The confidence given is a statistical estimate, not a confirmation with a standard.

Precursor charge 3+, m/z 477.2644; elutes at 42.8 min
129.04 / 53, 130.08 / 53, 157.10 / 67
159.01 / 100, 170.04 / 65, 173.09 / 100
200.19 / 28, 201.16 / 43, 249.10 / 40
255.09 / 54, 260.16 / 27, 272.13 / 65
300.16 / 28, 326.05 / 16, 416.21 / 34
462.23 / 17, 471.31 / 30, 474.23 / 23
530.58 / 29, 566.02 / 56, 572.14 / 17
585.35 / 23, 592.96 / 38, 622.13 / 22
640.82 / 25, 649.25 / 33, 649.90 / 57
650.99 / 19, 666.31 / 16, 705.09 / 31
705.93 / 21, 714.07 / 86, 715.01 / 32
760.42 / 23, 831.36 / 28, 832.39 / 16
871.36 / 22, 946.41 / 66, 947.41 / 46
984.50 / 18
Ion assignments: y2 +IK 260.16, y7 760.42, y8 +A 831.36, y8²⁺ 416.21, y9 +D 946.41, y9²⁺ 474.23, y10²⁺ +I 530.58, y11²⁺ +A 566.02, y12²⁺ +L 622.13, b2 +WL 300.16, b9 984.50, y1-H2O 129.04, y5-NH3 585.35, a2 272.13, precursor-H2O³⁺ 471.31, immonium W 159.01, y8 13C 832.39, y9 13C 947.41
Likeliest peptide: WLAIDASARGEIK (prob. 0.99)
Formula: C64H104N18O19
Theoretical neutral mass: 1428.7725 Da
Share of listed intensity explained: 44%
Backbone bonds with an ion: 8 of 12
Neutral mass: 1428.771 Da
Stretches of unproven order: S7-R9, G10-E11, I12-K13

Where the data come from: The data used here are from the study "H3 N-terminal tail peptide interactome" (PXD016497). The sample material stems from Xenopus laevis. Recorded for this sample: material: egg extract; extract: biotinylated H3.3 N-terminal tail peptide pull-down, streptavidin beads. Digested with trypsin. Peptides were fragmented with HCD and the spectra were recorded on Orbitrap Fusion. Low-resolution MS/MS; allow 0.5 m/z on fragment masses.